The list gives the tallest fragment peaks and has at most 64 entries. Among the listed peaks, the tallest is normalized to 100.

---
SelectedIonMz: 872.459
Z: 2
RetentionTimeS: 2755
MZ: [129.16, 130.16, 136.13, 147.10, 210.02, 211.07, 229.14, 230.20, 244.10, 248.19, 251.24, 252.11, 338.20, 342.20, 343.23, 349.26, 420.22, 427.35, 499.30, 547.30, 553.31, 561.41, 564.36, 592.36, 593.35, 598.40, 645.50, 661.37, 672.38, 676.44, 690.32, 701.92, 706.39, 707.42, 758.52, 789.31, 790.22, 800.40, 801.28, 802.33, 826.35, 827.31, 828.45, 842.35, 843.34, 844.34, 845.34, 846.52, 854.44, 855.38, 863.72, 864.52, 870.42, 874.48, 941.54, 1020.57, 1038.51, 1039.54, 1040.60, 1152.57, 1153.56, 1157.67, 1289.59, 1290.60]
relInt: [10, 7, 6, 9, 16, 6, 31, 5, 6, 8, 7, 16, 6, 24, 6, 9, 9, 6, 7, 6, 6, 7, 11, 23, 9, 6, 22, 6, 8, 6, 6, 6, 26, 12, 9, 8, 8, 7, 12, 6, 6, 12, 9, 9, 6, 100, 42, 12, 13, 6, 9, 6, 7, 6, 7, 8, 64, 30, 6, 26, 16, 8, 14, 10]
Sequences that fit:
1. VELLHNPAFCSLATTK	99%
Modified residues: none
Elemental formula: C78H126N20O23S
Calculated monoisotopic mass: 1742.9025 Da
Intensity explained: 51%
Backbone bonds with an ion: 11 of 15
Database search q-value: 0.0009
Protein: Complement C3 (C3, P01024)
Measured neutral mass: 1742.903 Da
Residues the ladder does not order: V1-E2, F9-L12
Ions assigned: 147.10 y1; 248.19 y2; 349.26 y3; 420.22 y4; 870.42 y8; 941.54 y9; 1038.51 y10; 1152.57 y11; 1289.59 y12; 645.50 y12(2+); 701.92 y13(2+); 758.52 y14(2+); 229.14 b2; 342.20 b3; 592.36 b5; 706.39 b6; 874.48 b8; 129.16 y1-18; 1020.57 y10-18; 427.35 a4; 564.36 a5; 863.72 p-18(2+); 593.35 b5+i; 707.42 b6+i; 1039.54 y10+i; 1153.56 y11+i; 1290.60 y12+i

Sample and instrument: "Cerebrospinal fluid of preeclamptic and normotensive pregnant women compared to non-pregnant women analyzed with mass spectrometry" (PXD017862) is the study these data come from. In terms of species, the sample is from Homo sapiens. Conditions of this sample: material: cerebrospinal fluid. enzyme=trypsin. The spectra come from Orbitrap Fusion Lumos, and fragmentation was by HCD. MS2 resolution: low (0.5 m/z tolerance).